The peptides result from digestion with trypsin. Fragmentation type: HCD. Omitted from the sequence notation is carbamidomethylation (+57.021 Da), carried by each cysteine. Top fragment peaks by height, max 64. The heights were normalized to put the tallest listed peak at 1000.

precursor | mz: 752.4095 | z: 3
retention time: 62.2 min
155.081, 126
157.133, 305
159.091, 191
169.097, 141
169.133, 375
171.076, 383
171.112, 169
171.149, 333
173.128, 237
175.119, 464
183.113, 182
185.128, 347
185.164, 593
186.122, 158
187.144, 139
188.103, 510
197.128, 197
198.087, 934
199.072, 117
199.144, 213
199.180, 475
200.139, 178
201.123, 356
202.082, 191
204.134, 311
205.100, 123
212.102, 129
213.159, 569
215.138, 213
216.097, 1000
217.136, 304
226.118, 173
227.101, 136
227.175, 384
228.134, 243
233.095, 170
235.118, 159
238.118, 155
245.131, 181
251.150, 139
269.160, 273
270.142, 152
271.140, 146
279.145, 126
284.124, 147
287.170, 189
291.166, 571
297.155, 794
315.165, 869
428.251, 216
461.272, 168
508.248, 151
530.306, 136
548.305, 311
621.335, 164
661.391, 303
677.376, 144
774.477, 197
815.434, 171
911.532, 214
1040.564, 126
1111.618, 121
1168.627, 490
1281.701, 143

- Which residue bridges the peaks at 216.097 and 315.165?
  They sit 99.068 apart, and that matches valine (V) (residue mass 99.068).

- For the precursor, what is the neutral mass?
  2254.207 Da, obtained as 3 × (m/z − 1.00728).

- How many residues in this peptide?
  Number of residues: 22.

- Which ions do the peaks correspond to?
  y2 204.13; y3 291.17; y5 461.27; y6 548.31; y7 661.39; y8 774.48; y9 911.53; y10 1040.56; y11 1111.62; y12 1168.63; y13 1281.70; b2 216.10; b3 315.17; b4 428.25; y2-H2O 186.12; b2-H2O 198.09; b2-NH3 199.07; b3-H2O 297.16; a2 188.10; a3 287.17; int. LG 171.11; int. TV-CO 173.13; int. TV-H2O 183.11; int. VI-CO 185.16; int. II-CO 199.18; int. NL-CO 200.14; int. TV 201.12; int. SN 202.08; int. MT-CO 205.10; int. VI 213.16; int. IM-CO 217.14; int. II 227.18; int. NL 228.13; int. MT 233.10; int. IM 245.13; int. HL 251.15

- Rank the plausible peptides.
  {"NTVIIMTSNLGAEHLLSGLSGK": "confident"}

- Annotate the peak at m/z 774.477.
  The signal at m/z 774.477 corresponds to y8, namely the last 8 residues (LLSGLSGK), charge 1+.

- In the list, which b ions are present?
  b2, b3 and b4.

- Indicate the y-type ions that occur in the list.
  y2, y3, y5, y6, y7, y8, y9, y10, y11, y12 and y13.

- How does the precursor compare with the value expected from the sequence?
  By calculation the m/z is 752.4070, which means an error of +3.3 ppm.